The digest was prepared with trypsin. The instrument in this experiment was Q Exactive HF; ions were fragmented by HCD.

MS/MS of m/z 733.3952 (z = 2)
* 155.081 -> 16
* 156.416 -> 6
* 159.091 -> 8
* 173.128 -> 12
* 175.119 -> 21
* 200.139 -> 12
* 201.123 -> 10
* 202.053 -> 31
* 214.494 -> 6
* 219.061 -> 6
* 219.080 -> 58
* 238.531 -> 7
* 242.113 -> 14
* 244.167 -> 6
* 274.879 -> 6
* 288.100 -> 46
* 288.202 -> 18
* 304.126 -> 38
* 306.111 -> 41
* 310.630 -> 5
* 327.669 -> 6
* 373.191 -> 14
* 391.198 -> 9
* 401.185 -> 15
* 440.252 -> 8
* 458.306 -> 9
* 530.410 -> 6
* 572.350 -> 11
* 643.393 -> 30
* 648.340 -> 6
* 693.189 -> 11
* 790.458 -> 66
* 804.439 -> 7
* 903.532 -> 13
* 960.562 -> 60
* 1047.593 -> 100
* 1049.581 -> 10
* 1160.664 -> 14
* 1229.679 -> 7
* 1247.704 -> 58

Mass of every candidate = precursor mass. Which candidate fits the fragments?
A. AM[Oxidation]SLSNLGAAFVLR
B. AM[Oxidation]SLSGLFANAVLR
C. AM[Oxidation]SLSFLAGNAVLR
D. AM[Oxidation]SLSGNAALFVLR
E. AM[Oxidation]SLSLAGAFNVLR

Choice B (AM[Oxidation]SLSGLFANAVLR). Matches (b and y ions) = 8 for A, 13 for B, 10 for C, 9 for D and 8 for E.

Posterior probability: 99%
Fragment assignments: [(155.081, "b2-CH4SO"), (173.128, "int(SL-CO)"), (175.119, "y1"), (201.123, "int(SL)"), (219.080, "b2"), (242.113, "b3-CH4SO"), (288.100, "b3-H2O"), (288.202, "y2"), (306.111, "b3"), (401.185, "b4-H2O"), (458.306, "y4"), (572.350, "y5"), (643.393, "y6"), (790.458, "y7"), (903.532, "y8"), (960.562, "y9"), (1047.593, "y10"), (1160.664, "y11"), (1229.679, "y12-H2O"), (1247.704, "y12")]